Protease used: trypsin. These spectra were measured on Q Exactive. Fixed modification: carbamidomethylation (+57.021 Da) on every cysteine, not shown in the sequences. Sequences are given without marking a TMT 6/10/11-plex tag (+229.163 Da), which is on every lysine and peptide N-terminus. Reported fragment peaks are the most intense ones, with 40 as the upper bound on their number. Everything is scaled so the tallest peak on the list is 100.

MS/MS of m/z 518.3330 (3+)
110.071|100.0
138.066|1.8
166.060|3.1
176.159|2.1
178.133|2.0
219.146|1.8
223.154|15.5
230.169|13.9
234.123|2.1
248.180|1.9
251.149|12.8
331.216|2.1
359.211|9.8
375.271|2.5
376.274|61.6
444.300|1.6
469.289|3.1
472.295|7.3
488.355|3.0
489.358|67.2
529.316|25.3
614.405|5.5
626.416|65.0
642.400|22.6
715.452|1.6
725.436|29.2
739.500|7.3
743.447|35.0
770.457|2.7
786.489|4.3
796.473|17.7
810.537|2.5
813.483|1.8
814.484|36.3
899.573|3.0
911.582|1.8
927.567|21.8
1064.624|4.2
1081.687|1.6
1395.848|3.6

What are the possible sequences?
EIGITALHIK
Probability correct: 0.99

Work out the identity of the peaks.
376.274 -> y1; 489.358 -> y2; 626.416 -> y3; 739.500 -> y4; 810.537 -> y5; 911.582 -> y6; 1081.687 -> y8; 359.211 -> b1; 472.295 -> b2; 529.316 -> b3; 642.400 -> b4; 743.447 -> b5; 814.484 -> b6; 927.567 -> b7; 1064.624 -> b8; 725.436 -> b5-H2O; 796.473 -> b6-H2O; 331.216 -> a1; 444.300 -> a2; 614.405 -> a4; 715.452 -> a5; 786.489 -> a6; 899.573 -> a7; 223.154 -> int(LH-CO); 251.149 -> int(LH); 110.071 -> imm. H; 230.169 -> cleaved tag

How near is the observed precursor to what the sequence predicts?
Theory gives m/z 518.3324; the error is then +1.1 ppm.

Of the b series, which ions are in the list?
b1, b2, b3, b4, b5, b6, b7 and b8.